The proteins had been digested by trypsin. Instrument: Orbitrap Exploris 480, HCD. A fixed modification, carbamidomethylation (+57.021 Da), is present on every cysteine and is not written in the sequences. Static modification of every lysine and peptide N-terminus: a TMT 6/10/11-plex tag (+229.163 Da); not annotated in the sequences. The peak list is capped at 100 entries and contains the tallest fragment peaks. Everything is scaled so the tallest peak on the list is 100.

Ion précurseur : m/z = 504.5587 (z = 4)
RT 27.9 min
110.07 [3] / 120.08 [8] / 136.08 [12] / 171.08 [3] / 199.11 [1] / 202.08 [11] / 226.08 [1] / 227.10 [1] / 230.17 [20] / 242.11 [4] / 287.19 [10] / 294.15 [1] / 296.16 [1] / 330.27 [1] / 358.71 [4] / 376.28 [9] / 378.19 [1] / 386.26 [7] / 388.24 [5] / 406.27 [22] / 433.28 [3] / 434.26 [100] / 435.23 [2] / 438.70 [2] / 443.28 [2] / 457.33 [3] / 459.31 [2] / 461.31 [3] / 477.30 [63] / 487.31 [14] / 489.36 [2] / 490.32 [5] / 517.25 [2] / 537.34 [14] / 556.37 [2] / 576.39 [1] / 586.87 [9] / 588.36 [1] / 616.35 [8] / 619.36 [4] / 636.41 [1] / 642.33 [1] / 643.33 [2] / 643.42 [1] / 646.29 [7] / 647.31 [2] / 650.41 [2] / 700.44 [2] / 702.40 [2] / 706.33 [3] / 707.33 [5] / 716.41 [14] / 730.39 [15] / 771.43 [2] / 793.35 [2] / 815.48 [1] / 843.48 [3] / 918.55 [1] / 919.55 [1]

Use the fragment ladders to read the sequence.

The neutral mass calculated from the precursor m/z 504.5587 and charge 4+ is 2014.206 Da.

y ladder, starting at 19.018 for water plus a proton, read from the C-terminus:
y1 376.28: +357.26 = K(+229.16)
y2 490.32: +114.04 = N
y3 619.36: +129.04 = E
y4 716.41: +97.05 = P
Remainder from the last y ion to MH+: 1298.80 = a gap (residues unknown)

From the N-terminus, the b series, with one proton (1.007) as its origin:
b1 287.19: +286.18 = G with the terminal +229.16
b2 388.24: +101.05 = T
b3 487.31: +99.07 = V
b4 616.35: +129.04 = E
b5 730.39: +114.04 = N
b6 843.48: +113.09 = L/I

From b 843.48, y 716.41 and the neutral mass: 456.33 = a gap that may be K(+229.16) + V (this step gives no order)

These singly charged ions give only part of the sequence: GTVENL[gap 456.33]PENK. Any L could be I.

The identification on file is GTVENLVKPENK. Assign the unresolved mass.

456.33: VK(+229.16), 456.326 by calculation
Whole peptide: calculated 2014.203 Da, measured 2014.206.

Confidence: 99%
Interpreted peaks:
376.28	y1
490.32	y2
619.36	y3
716.41	y4
358.71	y4 2+
537.34	y5 2+
586.87	y6 2+
643.42	y7 2+
700.44	y8 2+
287.19	b1
388.24	b2
487.31	b3
616.35	b4
730.39	b5
843.48	b6
650.41	b8 2+
459.31	a3
588.36	a4
702.40	a5
815.48	a6
230.17	tag ion